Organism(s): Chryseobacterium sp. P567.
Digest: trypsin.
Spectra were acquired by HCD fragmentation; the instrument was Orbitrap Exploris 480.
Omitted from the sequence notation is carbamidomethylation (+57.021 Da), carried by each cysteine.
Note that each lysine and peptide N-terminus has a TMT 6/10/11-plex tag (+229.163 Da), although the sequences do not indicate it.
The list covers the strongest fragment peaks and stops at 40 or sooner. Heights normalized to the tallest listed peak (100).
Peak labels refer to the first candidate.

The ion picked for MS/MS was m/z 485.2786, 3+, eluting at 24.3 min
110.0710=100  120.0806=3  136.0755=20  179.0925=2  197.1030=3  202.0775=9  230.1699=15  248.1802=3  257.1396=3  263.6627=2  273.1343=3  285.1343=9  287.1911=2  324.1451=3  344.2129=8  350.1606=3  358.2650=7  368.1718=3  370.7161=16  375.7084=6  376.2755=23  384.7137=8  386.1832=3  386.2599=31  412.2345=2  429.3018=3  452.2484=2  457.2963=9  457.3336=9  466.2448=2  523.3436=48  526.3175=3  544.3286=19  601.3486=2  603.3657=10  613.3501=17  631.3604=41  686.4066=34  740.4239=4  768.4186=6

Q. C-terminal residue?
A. Residue: lysine (K).

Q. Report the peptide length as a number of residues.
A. Residue count: 8.

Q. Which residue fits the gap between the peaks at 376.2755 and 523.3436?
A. The interval measures 147.0681 and matches phenylalanine (F), residue mass 147.0684.

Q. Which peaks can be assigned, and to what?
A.
- y1, 376.2755
- y2, 523.3436
- y3, 686.4066
- y4^2, 412.2345
- b1, 344.2129
- b2, 457.2963
- b3, 544.3286
- b4, 631.3604
- b5, 768.4186
- b5^2, 384.7137
- b6^2, 466.2448
- y1-H2O, 358.2650
- b3-H2O, 526.3175
- b4-H2O, 613.3501
- b5-H2O^2, 375.7084
- a2, 429.3018
- a4, 603.3657
- a5, 740.4239
- immonium H, 110.0710
- immonium F, 120.0806
- immonium Y, 136.0755
- cleaved tag, 230.1699

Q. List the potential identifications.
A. NISSHYFK
Chance of being right: 0.99

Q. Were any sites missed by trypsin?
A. Zero.